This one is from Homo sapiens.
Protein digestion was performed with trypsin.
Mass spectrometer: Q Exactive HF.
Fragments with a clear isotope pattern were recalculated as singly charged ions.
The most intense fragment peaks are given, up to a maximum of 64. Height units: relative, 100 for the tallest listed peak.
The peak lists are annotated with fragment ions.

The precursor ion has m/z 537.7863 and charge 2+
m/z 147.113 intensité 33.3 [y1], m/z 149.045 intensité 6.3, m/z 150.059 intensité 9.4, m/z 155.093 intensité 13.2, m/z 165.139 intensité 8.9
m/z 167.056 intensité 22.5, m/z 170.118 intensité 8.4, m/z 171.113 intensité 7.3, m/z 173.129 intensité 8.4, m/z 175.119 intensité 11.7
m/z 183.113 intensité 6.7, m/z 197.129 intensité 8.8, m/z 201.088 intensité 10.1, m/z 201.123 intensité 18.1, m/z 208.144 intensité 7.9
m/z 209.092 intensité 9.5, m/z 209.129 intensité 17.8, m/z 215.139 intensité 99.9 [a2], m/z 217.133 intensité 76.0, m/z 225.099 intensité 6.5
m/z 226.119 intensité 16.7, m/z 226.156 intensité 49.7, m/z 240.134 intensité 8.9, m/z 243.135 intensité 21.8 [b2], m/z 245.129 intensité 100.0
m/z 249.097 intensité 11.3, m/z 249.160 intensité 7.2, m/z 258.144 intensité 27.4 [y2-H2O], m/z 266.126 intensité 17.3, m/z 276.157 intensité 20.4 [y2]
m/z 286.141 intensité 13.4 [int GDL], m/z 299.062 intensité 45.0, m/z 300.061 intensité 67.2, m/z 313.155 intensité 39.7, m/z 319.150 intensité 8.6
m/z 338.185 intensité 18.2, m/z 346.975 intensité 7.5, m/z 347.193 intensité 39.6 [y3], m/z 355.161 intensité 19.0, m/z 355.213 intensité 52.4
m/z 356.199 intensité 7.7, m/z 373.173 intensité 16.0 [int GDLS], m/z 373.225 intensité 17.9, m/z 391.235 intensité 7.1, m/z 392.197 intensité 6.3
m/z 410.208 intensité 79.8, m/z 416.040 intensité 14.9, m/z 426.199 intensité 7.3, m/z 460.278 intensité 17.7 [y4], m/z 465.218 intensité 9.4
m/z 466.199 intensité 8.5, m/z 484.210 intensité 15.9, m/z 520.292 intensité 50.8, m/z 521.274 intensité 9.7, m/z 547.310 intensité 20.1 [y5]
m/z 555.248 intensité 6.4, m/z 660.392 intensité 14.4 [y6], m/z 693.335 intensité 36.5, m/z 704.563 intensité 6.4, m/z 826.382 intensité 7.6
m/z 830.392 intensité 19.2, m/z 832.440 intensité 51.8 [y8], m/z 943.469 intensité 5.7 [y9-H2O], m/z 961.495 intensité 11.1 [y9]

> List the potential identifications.
LEGDLSLAEK (99%)

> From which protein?
Protein AHNAK2 (AHNAK2, Q8IVF2), residues 3455 to 3464.

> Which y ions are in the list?
y1, y2, y3, y4, y5, y6, y8 and y9.

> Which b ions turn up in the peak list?
b2.

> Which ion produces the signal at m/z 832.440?
The ion y8 accounts for m/z 832.440: the last 8 residues (GDLSLAEK), charge 1+.